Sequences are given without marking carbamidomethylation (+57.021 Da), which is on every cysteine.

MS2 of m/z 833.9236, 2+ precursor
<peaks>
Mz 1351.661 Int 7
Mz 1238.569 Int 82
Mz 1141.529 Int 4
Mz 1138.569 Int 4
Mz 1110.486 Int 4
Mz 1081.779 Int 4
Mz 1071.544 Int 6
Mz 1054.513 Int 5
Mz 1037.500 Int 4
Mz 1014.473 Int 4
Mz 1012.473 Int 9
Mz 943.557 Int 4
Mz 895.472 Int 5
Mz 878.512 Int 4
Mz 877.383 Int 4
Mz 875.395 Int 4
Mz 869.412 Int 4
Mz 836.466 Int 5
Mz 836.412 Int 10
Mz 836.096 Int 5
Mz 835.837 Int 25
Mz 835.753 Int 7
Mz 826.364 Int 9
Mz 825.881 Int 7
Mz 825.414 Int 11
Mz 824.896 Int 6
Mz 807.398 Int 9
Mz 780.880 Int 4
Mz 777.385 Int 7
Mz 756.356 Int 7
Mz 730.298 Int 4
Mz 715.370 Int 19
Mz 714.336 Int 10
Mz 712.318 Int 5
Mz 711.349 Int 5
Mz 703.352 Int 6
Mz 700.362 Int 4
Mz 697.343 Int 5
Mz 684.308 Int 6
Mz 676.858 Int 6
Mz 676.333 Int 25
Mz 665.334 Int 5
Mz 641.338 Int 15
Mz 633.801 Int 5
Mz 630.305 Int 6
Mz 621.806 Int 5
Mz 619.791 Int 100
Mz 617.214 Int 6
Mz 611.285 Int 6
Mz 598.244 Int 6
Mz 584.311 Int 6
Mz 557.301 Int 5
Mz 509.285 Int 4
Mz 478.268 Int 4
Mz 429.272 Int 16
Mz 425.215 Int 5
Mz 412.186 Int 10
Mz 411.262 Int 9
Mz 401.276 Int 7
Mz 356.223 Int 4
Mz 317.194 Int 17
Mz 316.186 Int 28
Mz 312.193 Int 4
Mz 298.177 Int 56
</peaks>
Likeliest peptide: TTILPEQQDYLMSK 0.99
Modified residues: none
Chemical formula: C73H119N17O25S
Calculated mass: 1665.8284 Da
Mass error: +2.6 ppm
Bonds covered: 7 of 13
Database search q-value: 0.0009
Measured neutral mass: 1665.833 Da
Stretches of unproven order: T1-I3, L11-K14
Ion assignments: 478.268 is y(4), 641.338 is y(5), 756.356 is y(6), 1012.473 is y(8), 1141.529 is y(9), 1238.569 is y(10), 619.791 is y(10)++, 1351.661 is y(11), 676.333 is y(11)++, 316.186 is b(3), 429.272 is b(4), 611.285 is y(10)-NH3++, 298.177 is b(3)-H2O, 411.262 is b(4)-H2O, 401.276 is a(4), 825.414 is p-NH3++, 598.244 is int PEQQD

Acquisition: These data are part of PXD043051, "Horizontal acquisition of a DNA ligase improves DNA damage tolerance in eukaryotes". Derived from Adineta vaga. The sample: material: whole animal soluble protein extract. The protease here was trypsin. Measured on timsTOF Pro.